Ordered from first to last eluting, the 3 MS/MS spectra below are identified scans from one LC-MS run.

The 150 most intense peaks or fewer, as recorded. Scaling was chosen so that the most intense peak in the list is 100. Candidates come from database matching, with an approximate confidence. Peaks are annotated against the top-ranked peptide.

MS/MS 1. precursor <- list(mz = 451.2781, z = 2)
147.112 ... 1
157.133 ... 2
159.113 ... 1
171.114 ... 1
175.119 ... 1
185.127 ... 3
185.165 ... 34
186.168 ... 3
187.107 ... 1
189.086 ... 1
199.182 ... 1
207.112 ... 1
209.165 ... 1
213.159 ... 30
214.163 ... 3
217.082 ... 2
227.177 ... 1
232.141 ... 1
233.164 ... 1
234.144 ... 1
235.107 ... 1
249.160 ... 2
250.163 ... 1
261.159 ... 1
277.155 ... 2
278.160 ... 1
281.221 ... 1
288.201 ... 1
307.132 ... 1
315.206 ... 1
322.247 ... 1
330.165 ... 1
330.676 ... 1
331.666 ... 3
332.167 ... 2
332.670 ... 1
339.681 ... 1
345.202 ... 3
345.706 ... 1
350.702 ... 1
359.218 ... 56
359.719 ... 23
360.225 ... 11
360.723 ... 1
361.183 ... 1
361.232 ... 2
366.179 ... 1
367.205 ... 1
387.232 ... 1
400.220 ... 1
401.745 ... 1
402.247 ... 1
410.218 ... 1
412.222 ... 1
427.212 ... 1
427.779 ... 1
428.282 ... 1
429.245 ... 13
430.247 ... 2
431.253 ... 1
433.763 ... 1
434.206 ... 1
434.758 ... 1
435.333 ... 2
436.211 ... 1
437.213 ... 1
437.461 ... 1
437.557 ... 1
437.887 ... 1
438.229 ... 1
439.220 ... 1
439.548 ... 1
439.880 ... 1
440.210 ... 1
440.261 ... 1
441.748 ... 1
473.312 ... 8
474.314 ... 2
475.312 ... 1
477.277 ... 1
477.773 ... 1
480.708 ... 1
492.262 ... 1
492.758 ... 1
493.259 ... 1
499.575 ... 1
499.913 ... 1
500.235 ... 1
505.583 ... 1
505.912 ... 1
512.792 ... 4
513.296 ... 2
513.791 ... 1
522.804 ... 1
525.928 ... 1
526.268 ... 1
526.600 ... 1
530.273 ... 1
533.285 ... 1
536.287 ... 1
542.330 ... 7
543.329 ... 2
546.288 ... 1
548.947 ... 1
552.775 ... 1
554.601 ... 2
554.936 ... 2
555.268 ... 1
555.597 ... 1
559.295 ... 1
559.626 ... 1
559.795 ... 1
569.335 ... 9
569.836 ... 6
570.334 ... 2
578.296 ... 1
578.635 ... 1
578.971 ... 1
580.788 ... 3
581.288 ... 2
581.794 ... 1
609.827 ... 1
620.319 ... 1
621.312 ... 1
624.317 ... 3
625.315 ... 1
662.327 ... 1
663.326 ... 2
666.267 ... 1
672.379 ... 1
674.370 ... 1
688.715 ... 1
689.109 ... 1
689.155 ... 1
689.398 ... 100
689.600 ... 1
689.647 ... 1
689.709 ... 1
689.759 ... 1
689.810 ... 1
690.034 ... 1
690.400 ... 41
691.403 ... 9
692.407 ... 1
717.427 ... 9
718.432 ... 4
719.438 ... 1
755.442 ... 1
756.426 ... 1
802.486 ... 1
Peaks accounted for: 147.112 is y1 +K, 261.159 is y2 +N, 429.245 is y4 +PA, 542.330 is y5 +L, 689.398 is y6 +F, 345.202 is y6^2, 802.486 is y7 +I, 401.745 is y7^2, 213.159 is b2 +VI, 473.312 is b4 +FL, 755.442 is b7 +PAN, 412.222 is y4-NH3, 185.165 is a2, 186.168 is a2 iso1, 214.163 is b2 iso1, 345.706 is y6^2 iso1, 402.247 is y7^2 iso1, 430.247 is y4 iso1, 431.253 is y4 iso2, 474.314 is b4 iso1, 543.329 is y5 iso1
Suggested sequence: VIFLPANK [probable]
Molecular formula: C44H72N10O10 | Bonds covered: 6 of 7 | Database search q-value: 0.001

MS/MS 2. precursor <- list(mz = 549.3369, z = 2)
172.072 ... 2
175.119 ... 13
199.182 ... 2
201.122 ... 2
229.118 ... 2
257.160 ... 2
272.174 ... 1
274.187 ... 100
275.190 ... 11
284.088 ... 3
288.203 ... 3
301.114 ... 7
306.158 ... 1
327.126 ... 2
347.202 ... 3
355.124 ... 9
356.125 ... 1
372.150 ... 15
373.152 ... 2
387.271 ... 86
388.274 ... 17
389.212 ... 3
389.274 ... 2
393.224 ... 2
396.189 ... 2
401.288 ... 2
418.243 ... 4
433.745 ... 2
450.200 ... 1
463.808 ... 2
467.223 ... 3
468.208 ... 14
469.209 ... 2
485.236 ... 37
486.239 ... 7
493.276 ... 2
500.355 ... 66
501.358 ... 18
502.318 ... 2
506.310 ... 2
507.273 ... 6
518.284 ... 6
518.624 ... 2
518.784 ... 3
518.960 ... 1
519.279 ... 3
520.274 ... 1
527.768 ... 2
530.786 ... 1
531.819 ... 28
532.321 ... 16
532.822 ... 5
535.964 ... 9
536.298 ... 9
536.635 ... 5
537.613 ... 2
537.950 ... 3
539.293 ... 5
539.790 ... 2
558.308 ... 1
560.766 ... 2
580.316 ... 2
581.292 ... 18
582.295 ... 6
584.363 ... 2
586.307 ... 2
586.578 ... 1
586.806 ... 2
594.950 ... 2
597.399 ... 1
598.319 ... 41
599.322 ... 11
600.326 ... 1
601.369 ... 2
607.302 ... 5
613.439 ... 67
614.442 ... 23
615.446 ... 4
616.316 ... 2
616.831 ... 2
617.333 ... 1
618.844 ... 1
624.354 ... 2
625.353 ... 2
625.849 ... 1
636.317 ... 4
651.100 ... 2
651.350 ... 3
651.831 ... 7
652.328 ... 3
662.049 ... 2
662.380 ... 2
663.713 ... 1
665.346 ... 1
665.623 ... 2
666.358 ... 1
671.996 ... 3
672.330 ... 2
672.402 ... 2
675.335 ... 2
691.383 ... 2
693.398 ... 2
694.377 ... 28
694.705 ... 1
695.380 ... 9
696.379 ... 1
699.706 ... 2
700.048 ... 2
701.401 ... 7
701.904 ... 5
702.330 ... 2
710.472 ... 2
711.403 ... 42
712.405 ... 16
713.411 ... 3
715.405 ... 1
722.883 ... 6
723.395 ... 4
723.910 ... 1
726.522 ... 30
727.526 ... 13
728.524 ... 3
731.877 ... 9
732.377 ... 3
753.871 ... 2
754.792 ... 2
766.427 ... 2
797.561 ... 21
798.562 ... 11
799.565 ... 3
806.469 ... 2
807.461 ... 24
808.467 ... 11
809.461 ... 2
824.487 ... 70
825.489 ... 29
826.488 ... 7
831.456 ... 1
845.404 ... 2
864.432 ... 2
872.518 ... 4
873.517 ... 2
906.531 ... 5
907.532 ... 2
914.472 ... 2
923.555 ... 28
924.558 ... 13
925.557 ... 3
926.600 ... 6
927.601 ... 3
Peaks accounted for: 175.119 is y1 +R, 274.187 is y2 +V, 387.271 is y3 +L, 500.355 is y4 +I, 613.439 is y5 +L, 726.522 is y6 +L, 797.561 is y7 +A, 926.600 is y8 +E, 463.808 is y8^2, 172.072 is b2 +GN, 301.114 is b3 +E, 372.150 is b4 +A, 485.236 is b5 +L, 598.319 is b6 +L, 711.403 is b7 +I, 824.487 is b8 +L, 923.555 is b9 +V, 257.160 is y2-NH3, 284.088 is b3-NH3, 355.124 is b4-NH3, 467.223 is b5-H2O, 468.208 is b5-NH3, 581.292 is b6-NH3, 693.398 is b7-H2O, 694.377 is b7-NH3, 806.469 is b8-H2O, 807.461 is b8-NH3, 906.531 is b9-NH3, 275.190 is y2 iso1, 356.125 is b4-NH3 iso1, 373.152 is b4 iso1, 388.274 is y3 iso1, 389.274 is y3 iso2, 469.209 is b5-NH3 iso1, 486.239 is b5 iso1, 501.358 is y4 iso1, 582.295 is b6-NH3 iso1, 599.322 is b6 iso1, 600.326 is b6 iso2, 614.442 is y5 iso1, 615.446 is y5 iso2, 695.380 is b7-NH3 iso1, 696.379 is b7-NH3 iso2, 712.405 is b7 iso1, 713.411 is b7 iso2, 727.526 is y6 iso1, 728.524 is y6 iso2, 798.562 is y7 iso1, 799.565 is y7 iso2, 808.467 is b8-NH3 iso1, 825.489 is b8 iso1, 826.488 is b8 iso2, 907.532 is b9-NH3 iso1, 924.558 is b9 iso1, 925.557 is b9 iso2, 927.601 is y8 iso1
Suggested sequence: GNEALLILVR [secure]
Molecular formula: C49H88N14O14 | Bonds covered: 8 of 9 | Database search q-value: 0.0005

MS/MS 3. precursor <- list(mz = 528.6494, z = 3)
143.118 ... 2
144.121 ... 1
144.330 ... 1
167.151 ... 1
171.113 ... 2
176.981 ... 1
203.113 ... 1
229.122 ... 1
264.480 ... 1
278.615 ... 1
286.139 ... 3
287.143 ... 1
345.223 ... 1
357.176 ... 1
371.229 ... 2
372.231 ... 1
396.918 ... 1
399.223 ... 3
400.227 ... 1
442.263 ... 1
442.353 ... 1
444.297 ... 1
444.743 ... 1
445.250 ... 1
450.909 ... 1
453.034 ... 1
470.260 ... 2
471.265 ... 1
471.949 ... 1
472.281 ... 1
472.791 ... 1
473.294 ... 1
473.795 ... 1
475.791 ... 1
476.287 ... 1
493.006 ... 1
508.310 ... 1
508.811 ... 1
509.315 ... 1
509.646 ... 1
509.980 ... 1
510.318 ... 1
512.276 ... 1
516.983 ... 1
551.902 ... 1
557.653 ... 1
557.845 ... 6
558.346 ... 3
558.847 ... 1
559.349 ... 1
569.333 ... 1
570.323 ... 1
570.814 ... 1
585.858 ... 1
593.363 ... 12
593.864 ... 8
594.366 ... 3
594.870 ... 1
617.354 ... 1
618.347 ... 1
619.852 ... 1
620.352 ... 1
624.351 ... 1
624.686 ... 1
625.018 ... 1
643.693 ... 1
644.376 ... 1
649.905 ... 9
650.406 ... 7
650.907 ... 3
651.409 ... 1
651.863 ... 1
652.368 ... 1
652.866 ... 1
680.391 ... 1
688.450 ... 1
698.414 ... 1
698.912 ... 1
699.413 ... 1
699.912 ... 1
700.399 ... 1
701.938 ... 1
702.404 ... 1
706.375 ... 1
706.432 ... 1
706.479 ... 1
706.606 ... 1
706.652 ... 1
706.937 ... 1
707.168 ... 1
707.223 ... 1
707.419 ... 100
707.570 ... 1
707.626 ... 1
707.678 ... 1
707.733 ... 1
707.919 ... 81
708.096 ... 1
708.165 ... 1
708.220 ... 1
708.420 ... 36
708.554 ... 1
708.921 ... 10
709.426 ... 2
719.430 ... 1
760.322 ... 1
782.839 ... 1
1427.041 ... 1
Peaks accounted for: 472.791 is y8^2, 508.310 is y9^2 +A, 557.845 is y10^2 +V, 593.363 is y11^2 +A, 649.905 is y12^2 +L, 707.419 is y13^2 +D, 471.949 is y13^3, 509.646 is y14^3 +I, 171.113 is b2 +GI, 286.139 is b3 +D, 399.223 is b4 +L, 470.260 is b5 +A, 569.333 is b6 +V, 698.414 is y13-H2O^2, 143.118 is a2, 371.229 is a4, 442.263 is a5, 357.176 is INE internal, 144.121 is a2 iso1, 287.143 is b3 iso1, 372.231 is a4 iso1, 400.227 is b4 iso1, 471.265 is b5 iso1, 473.294 is y8^2 iso1, 473.795 is y8^2 iso2, 508.811 is y9^2 iso1, 509.315 is y9^2 iso2, 509.980 is y14^3 iso1, 510.318 is y14^3 iso2, 558.346 is y10^2 iso1, 558.847 is y10^2 iso2, 559.349 is y10^2 iso3, 593.864 is y11^2 iso1, 594.366 is y11^2 iso2, 594.870 is y11^2 iso3, 650.406 is y12^2 iso1, 650.907 is y12^2 iso2, 651.409 is y12^2 iso3, 698.912 is y13-H2O^2 iso1, 699.413 is y13-H2O^2 iso2
Suggested sequence: GIDLAVASIINELKK [probable]
Molecular formula: C71H126N18O22 | Bonds covered: 7 of 14 | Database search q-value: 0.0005

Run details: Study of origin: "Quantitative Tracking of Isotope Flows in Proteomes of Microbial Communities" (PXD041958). The study develops a proteomic stable isotope probing method that identifies and quantifies 15N incorporation into thousands of proteins from microbial community samples. It was validated with acid mine drainage biofilm standards of known 15N enrichment and then used to follow 15N flow from established into regrowing biofilms over time. These runs are repeat injections of one dynamic SIP sample at the first time point. Chemoautotrophic acid mine drainage biofilms grown in laboratory bioreactors with (15NH4)2SO4 as nitrogen source; whole-cell protein extract digested and analysed by LC-MS/MS on an LTQ Orbitrap Velos with Orbitrap MS2. Experimental condition: organism: acid mine drainage microbial community; material: biofilm; time: time point 0; setting: laboratory bioreactor, 40 °C, aerobic. Proteolytic enzyme: trypsin. Instrument: LTQ Orbitrap Velos, CID.